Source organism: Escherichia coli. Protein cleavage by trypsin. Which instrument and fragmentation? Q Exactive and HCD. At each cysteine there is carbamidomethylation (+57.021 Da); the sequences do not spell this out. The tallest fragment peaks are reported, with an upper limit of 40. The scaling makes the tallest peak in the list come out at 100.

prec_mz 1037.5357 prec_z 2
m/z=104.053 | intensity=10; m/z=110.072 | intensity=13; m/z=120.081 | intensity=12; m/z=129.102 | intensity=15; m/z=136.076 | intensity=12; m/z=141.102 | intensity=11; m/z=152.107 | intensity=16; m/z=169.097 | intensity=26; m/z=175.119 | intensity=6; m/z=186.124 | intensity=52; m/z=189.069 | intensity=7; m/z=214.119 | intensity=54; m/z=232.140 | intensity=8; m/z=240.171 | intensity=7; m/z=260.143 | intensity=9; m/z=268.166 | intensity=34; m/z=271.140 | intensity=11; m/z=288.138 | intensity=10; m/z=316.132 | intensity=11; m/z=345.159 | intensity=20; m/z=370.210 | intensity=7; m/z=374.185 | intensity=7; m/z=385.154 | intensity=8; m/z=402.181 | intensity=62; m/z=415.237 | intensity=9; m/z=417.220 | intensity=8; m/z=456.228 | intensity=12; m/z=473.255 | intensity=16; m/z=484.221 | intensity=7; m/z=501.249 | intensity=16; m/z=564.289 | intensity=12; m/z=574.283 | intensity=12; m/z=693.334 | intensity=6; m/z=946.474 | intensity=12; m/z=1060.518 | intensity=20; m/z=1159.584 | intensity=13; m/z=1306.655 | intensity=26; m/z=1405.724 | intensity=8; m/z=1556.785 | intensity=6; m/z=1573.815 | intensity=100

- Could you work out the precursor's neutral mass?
  2073.057 Da, calculated as (m/z − 1.00728) × 2.

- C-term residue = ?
  Arginine, written R.

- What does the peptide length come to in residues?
  Length: 19 residues.

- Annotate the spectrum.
  175.119 y1 +R, 232.140 y2 +G, 417.220 y4 +GQ, 564.289 y5 +F, 693.334 y6 +E, 946.474 y8 +GK[+68.0262], 1060.518 y9 +N, 1159.584 y10 +V, 1306.655 y11 +F, 1405.724 y12 +V, 1573.815 y14 +PA, 214.119 b2 +NV, 345.159 b3 +M, 402.181 b4 +G, 501.249 b5 +V, 1556.785 y14-NH3, 385.154 b4-NH3, 484.221 b5-NH3, 186.124 a2, 374.185 a4, 473.255 a5, 141.102 int. PA-CO, 169.097 int. PA, 189.069 int. MG, 268.166 int. VPA, 271.140 int. VNG, 288.138 int. VMG, 415.237 int. PAVF, 104.053 Imm-M, 120.081 Imm-F

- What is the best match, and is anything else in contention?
  NVMGVPAVFVNGK[+68.0262]EFGQGR (confidence 99%)

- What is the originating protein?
  Alkyl hydroperoxide reductase subunit F (ahpF, P35340), residues 167 to 185.

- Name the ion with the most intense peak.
  m/z 1573.815 is labelled y14, which refers to the last 14 residues (PAVFVNGKEFGQGR), charge 1+.

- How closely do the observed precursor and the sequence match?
  Referenced to the computed m/z of 1037.5306, the error is +4.9 ppm.

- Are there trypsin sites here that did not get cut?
  Zero missed sites.